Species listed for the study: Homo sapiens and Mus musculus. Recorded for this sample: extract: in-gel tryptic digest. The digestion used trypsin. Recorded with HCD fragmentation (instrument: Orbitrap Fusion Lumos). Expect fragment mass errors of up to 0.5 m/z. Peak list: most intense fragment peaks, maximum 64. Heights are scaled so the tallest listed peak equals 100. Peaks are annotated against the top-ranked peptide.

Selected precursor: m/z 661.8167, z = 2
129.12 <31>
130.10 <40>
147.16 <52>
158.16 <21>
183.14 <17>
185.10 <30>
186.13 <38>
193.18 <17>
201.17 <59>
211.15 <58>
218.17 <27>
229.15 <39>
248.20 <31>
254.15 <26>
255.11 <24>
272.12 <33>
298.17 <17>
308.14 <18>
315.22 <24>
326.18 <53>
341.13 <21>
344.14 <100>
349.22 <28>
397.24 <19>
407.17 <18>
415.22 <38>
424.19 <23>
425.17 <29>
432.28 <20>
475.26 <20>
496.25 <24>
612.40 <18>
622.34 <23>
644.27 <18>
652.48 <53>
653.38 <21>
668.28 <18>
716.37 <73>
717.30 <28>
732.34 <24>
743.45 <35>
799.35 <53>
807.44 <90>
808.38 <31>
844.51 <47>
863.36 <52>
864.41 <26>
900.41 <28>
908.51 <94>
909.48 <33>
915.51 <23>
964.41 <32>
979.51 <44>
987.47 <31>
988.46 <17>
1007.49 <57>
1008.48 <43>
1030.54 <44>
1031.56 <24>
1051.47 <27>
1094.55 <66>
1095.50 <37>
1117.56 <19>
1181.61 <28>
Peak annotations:
129.12: y1-H2O+
147.16: y1+
201.17: a2+
211.15: b2-H2O+
229.15: b2+
248.20: y2+
326.18: b3-H2O+
344.14: b3+
397.24: b4-H2O+
415.22: b4+
475.26: y4+
622.34: y5+
732.34: y6-H2O+
807.44: y7+
808.38: y7+ iso1
908.51: y8+
909.48: y8+ iso1
979.51: y9+
1094.55: y10+
1095.50: y10+ iso1
1181.61: y11+
Best candidate: (+42.01)-VSDATGQM(+15.99)NLTK (90%)
Modifications: acetylation on the N-terminus and oxidation on M8
Formula: C53H91N15O22S
Calculated monoisotopic mass: 1321.6184 Da
Mass error: +0.4 ppm
Matched intensity: 43%
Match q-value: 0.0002